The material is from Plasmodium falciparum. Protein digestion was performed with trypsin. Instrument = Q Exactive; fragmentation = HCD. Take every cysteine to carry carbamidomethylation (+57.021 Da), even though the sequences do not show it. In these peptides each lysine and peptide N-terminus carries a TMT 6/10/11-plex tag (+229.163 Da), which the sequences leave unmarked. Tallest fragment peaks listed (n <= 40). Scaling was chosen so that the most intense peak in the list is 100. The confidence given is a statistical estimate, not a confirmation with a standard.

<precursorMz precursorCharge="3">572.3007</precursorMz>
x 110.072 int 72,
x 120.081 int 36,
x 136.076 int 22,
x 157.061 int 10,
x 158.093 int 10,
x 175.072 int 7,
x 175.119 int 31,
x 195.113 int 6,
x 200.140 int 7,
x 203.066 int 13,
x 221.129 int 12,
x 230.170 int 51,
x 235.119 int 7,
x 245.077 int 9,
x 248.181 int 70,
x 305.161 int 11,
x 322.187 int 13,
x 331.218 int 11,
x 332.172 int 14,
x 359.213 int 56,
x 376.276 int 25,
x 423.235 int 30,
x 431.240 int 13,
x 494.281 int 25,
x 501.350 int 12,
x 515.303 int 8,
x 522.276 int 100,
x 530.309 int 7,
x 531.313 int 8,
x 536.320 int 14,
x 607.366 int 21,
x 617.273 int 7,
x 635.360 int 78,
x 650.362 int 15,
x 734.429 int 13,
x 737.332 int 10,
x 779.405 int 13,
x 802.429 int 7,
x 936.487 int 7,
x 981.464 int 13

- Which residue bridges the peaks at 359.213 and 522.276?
  With a residue mass of 163.063, tyrosine (Y) matches the gap of 163.063.

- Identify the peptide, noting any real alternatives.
  EYLVSDENITFR
Confidence in the match: 0.99
Lower-ranked matches: none

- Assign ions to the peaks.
  120.08 (imm. F) | 136.08 (imm. Y) | 158.09 (y1-NH3) | 175.07 (SD-CO internal) | 175.12 (y1) | 203.07 (SD internal) | 230.17 (tag ion) | 245.08 (DE internal) | 305.16 (y2-NH3) | 322.19 (y2) | 331.22 (a1) | 359.21 (b1) | 423.24 (y3) | 494.28 (a2) | 522.28 (b2) | 536.32 (y4) | 607.37 (a3) | 635.36 (b3) | 650.36 (y5) | 734.43 (b4) | 779.41 (y6) | 936.49 (b6) | 981.46 (y8)

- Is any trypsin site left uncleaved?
  No, none.